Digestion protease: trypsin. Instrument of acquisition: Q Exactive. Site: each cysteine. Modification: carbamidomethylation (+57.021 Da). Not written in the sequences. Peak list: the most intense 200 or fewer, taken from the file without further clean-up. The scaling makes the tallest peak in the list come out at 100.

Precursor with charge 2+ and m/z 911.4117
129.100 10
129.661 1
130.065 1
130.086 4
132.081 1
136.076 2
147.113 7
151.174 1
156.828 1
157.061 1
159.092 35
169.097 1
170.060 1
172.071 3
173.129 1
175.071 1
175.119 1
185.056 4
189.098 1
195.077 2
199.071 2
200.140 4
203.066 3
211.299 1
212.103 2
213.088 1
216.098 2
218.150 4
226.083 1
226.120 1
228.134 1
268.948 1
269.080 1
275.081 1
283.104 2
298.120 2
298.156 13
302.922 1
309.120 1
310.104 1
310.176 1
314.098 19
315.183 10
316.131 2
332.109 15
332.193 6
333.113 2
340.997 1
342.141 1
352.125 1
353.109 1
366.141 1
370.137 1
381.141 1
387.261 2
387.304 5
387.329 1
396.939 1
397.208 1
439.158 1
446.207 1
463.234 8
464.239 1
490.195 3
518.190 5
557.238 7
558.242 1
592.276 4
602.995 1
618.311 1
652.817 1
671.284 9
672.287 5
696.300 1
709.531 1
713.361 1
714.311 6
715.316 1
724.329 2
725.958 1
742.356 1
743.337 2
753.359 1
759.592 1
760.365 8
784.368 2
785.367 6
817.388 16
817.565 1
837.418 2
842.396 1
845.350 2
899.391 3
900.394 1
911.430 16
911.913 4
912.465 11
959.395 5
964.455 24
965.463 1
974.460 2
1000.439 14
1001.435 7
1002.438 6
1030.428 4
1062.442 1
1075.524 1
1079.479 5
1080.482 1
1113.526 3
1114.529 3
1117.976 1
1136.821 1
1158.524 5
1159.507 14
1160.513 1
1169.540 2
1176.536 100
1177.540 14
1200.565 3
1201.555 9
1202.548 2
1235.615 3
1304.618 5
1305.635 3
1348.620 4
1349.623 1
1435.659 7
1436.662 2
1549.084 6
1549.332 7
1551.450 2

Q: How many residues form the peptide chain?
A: The peptide is 16 residues long.

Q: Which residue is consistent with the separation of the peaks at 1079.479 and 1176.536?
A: The step is 97.057; proline (P) has residue mass 97.053 and matches it.

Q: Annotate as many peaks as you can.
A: 147.113 [y1+ +K]; 218.150 [y2+ +A]; 332.193 [y3+ +N]; 463.234 [y4+ +M]; 592.276 [y5+ +E]; 760.365 [y7+ +PA]; 817.388 [y8+ +G]; 964.455 [y9+ +F]; 1079.479 [y10+ +D]; 1176.536 [y11+ +P]; 652.817 [y12++ +K]; 203.066 [b2+ +DS]; 332.109 [b3+ +E]; 518.190 [b4+ +W]; 743.337 [b6+ +KP]; 1159.507 [b10+]; 130.086 [y1-NH3+]; 200.140 [y2-H2O+]; 446.207 [y4-NH3+]; 742.356 [y7-H2O+]; 1158.524 [y11-H2O+]; 185.056 [b2-H2O+]; 314.098 [b3-H2O+]; 175.071 [a2+]; 490.195 [a4+]; 169.097 [internal PA]; 213.088 [internal PD]; 226.120 [internal GPA]; 298.120 [internal EW-H2O]; 315.183 [internal WK]; 316.131 [internal EW]; 159.092 [W immonium]; 333.113 [b3+ isotope]; 464.239 [y4+ isotope]; 965.463 [y9+ isotope]; 1080.482 [y10+ isotope]; 1160.513 [b10+ isotope]; 1177.540 [y11+ isotope]

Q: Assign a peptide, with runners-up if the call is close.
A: DSEWKPDFGPAEMNAK [99%]

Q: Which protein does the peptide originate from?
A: glutamate formimidoyltransferase (ftcD, A0A0B7GVZ6, Treponema phagedenis), residues 153 to 168.

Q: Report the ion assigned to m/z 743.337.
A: Assignment for m/z 743.337: b6+, i.e. the first 6 residues (DSEWKP), charge 1+.

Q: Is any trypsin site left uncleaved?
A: No missed sites.